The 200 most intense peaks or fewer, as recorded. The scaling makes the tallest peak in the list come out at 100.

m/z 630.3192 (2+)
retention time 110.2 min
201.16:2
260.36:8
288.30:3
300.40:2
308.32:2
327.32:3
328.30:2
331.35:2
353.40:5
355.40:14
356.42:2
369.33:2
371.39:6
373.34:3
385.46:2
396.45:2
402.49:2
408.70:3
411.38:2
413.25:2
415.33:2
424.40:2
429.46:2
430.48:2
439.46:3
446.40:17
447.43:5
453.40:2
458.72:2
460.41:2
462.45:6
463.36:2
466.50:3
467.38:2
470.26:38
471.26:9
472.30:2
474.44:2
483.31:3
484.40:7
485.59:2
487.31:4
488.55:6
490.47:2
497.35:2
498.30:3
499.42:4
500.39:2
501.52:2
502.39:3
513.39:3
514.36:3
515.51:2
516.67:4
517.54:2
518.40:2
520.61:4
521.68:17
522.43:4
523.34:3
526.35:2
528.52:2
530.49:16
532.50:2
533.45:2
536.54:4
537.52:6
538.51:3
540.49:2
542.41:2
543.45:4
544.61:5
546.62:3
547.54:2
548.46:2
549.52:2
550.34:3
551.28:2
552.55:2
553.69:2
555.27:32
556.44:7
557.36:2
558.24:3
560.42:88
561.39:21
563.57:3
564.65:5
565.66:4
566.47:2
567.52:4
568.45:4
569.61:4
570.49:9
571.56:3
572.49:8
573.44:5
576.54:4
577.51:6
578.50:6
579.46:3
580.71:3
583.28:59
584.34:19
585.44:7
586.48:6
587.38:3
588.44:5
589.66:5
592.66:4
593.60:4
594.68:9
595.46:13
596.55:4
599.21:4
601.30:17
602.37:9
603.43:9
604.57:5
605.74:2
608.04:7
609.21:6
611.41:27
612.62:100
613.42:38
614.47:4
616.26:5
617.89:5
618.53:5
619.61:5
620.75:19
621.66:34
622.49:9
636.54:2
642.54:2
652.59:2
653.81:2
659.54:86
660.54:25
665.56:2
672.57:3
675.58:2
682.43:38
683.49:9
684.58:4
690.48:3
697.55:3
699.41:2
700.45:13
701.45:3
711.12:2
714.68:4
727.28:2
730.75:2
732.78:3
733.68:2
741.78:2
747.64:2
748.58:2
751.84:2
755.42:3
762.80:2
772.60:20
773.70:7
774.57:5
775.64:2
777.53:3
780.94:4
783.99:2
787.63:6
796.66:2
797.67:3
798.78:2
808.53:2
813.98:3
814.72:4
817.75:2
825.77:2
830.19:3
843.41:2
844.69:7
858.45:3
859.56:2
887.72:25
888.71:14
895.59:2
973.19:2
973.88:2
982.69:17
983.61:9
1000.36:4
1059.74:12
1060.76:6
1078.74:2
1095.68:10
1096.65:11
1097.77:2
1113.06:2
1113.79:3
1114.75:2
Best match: EAD[Carbamidomethyl]DIVNWLK
Estimated confidence: highly likely, 85%
Lower-ranked matches: anything else (less likely, 15%)
Modifications: carbamidomethylation on D3
Theoretical neutral mass: 1258.6194 Da
Mass error: +3.6 ppm
Matched intensity: 43%
Bond coverage: 7 of 9
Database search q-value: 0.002
From protein: Protein disulfide-isomerase (P4HB, P07237)
Organism: Homo sapiens
Identified fragments: 260.36: y2; 373.34: b3; 446.40: y3; 447.43: y3 M+1; 470.26: b4-18; 471.26: b4-18 M+1; 530.49: y8(2+); 560.42: y4; 561.39: y4 M+1; 583.28: b5-18; 584.34: b5-18 M+1; 601.30: b5; 602.37: b5 M+1; 621.66: precursor-18(2+); 659.54: y5; 660.54: y5 M+1; 682.43: b6-18; 683.49: b6-18 M+1; 700.45: b6; 701.45: b6 M+1; 772.60: y6; 773.70: y6 M+1; 887.72: y7; 888.71: y7 M+1; 1059.74: y8; 1060.76: y8 M+1; 1095.68: b9-18; 1096.65: b9-17; 1097.77: b9-17 M+1

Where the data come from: Sample organism: Homo sapiens. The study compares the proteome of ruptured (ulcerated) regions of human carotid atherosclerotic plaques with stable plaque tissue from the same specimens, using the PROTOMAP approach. The sample: material: carotid atherosclerotic plaque tissue; clinical group: carotid atherosclerosis; method: SDS-PAGE in-gel tryptic digest, label-free LC-MS/MS; fraction: gel band 10. Proteolysis was carried out with trypsin. Fragmentation mode: CID. Low-resolution MS/MS; allow 0.5 m/z on fragment masses.